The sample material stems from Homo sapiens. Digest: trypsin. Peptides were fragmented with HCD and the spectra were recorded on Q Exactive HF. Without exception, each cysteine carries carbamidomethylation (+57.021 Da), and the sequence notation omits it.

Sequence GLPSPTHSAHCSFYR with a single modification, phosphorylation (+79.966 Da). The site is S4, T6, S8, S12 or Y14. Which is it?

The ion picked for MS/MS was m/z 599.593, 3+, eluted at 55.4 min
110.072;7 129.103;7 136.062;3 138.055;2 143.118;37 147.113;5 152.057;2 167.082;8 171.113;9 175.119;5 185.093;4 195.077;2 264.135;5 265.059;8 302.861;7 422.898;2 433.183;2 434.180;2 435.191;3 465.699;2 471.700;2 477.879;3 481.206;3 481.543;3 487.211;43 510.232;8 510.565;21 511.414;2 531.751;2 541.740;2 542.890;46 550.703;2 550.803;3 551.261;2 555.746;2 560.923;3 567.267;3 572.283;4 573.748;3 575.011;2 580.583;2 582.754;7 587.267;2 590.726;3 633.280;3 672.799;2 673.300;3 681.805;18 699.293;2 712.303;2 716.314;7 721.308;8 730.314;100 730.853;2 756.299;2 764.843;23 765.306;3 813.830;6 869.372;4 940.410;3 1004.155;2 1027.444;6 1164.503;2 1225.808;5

With the modification on S4 there is a fit to y10^2 at 633.280 and y11^2 at 681.805; with it on T6 there is not. The assignment to S4 agrees with y9^2 at 582.754, y11^2 at 681.805 and y8 at 1027.444, while the assignment to S8 does not. Ion evidence (y9^2 at 582.754, y11^2 at 681.805 and y8 at 1027.444) fits S4, not S12. With the modification at S4, the peptide reads GLPS(ph)PTHSAHCSFYR.

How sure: secure
Identified fragments:
- y1 +R, 175.119
- y4 +SFY, 572.283
- y6 +HC, 869.372
- y6^2, 435.191
- y7 +A, 940.410
- y8 +S, 1027.444
- y9 +H, 1164.503
- y9^2, 582.754
- y10^2 +T, 633.280
- y11^2 +P, 681.805
- y12^2 +S(ph), 765.306
- y13^2 +P, 813.830
- y13^3, 542.890
- y14^3 +L, 580.583
- b2 +GL, 171.113
- y9-H2O^2, 573.748
- y11-H2O^2, 672.799
- y12-H3PO4^2, 716.314
- y12-H2O^2, 756.299
- y13-H3PO4^2, 764.843
- a2, 143.118
- immonium H, 110.072
- y11-H2O^2 isotope, 673.300